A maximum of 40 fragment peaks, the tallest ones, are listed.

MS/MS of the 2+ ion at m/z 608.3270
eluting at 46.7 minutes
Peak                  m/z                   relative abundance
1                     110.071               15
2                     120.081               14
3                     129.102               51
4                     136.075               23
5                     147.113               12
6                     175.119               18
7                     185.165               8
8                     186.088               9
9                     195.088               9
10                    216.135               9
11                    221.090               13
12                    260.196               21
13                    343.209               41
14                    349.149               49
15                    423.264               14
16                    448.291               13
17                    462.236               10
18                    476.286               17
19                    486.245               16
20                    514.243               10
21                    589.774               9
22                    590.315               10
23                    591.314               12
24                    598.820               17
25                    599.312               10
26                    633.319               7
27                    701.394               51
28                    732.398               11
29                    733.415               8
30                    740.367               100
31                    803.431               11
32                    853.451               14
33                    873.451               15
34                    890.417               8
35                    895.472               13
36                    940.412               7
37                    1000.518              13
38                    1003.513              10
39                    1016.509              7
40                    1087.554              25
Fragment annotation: 175.119 = y1 +R, 343.209 = y3 +PA, 740.367 = y7, 853.451 = y8 +I, 1000.518 = y9 +F, 1087.554 = y10 +S, 216.135 = b2 +KS, 476.286 = b4 +FI, 873.451 = b8, 448.291 = a4, 120.081 = F immonium
Ranked matches: {"KSFIPANDPAR": 0.99}
Modified residues: none
Theoretical neutral mass: 1214.6408 Da
Error: -1.1 ppm
Precursor neutral mass: 1214.639 Da
Stretches of unproven order: P5-D8, P9-A10

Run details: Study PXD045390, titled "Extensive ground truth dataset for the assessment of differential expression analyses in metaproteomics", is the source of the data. Proteins were proteolysed with trypsin. Instrument and fragmentation method: Orbitrap Exploris 480, HCD.